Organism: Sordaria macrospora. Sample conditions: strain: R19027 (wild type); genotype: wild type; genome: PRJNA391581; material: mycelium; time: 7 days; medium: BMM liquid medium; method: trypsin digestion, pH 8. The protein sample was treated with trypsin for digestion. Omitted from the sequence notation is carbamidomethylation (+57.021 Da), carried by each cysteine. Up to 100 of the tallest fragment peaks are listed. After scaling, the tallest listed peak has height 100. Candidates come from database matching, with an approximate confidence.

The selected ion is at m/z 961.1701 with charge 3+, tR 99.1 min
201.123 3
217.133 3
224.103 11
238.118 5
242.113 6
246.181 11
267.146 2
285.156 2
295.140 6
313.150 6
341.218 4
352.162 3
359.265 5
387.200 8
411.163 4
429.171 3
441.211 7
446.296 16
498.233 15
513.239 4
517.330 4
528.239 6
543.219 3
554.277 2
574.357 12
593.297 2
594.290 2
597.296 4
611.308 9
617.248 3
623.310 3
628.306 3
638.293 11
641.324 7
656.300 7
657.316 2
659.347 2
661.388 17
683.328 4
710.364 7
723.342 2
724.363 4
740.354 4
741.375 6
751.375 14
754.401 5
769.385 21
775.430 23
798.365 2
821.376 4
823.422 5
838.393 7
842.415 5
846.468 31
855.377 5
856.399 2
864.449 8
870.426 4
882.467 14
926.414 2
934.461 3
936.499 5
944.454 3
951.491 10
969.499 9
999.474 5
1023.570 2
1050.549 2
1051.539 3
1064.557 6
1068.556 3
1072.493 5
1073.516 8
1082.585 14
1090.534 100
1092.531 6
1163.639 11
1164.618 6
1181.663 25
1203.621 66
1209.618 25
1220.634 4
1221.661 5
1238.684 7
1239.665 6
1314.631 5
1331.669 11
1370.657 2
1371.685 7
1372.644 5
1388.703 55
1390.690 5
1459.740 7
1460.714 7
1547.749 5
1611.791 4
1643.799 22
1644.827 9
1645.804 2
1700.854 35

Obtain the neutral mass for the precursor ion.
2880.488 Da; that is (m/z − 1.00728) times 3.

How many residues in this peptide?
Residues: 32.

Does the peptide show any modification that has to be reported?
Yep: deamidation on N3.

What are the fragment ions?
- 246.181: y2 +VK
- 359.265: y3 +L
- 446.296: y4 +S
- 517.330: y5 +A
- 574.357: y6 +G
- 661.388: y7 +S
- 775.430: y8 +N
- 846.468: y9 +A
- 1090.534: y11 +ED
- 1203.621: y12 +L
- 1331.669: y13 +Q
- 1388.703: y14 +G
- 1459.740: y15 +A
- 1700.854: y18 +GPS
- 429.171: b6
- 543.219: b8 +GG
- 656.300: b9 +L
- 769.385: b10 +I
- 882.467: b11 +L
- 969.499: b12 +S
- 1082.585: b13 +L
- 1181.663: b14 +V
- 1238.684: b15 +G
- 1073.516: y11-17
- 1371.685: y14-17
- 842.415: y18-17(2+)
- 411.163: b6-18
- 638.293: b9-18
- 751.375: b10-18
- 864.449: b11-18
- 951.491: b12-18
- 1163.639: b14-18
- 1164.618: b14-17
- 628.306: a9
- 201.123: int LS
- 224.103: int GPS-18
- 242.113: int GPS
- 313.150: int GPSA
- 341.218: int GGLI
- 441.211: int PSAGQ

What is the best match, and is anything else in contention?
GAN[+0.9840]GGAGGLILSLVGPSAGQLEDANSGASLVK
Match probability: 90%
Could also be: none in contention

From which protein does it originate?
Uncharacterized protein (SMACR_04870, A0A8S8ZZJ3), residues 272 to 303.

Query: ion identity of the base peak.
At m/z 1090.534 the ion is y11, which denotes the last 11 residues (EDANSGASLVK), charge 1+.

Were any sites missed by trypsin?
No missed cleavages.

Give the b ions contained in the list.
b6, b8, b9, b10, b11, b12, b13, b14 and b15.